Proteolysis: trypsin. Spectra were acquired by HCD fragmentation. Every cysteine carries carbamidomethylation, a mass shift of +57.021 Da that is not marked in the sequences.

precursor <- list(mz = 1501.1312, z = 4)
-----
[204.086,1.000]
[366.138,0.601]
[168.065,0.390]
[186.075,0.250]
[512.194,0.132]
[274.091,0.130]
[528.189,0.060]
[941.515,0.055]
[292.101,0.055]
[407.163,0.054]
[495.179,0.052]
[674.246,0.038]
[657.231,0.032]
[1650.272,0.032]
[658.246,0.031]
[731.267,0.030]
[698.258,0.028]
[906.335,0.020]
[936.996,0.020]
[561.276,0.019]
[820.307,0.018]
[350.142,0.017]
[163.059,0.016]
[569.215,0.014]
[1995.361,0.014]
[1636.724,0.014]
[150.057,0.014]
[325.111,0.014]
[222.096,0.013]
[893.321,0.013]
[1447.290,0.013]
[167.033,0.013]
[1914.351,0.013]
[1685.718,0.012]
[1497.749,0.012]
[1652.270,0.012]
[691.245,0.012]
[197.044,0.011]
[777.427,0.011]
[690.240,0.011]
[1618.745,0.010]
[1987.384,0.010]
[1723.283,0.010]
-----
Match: none found
Neutral mass: 6000.496 Da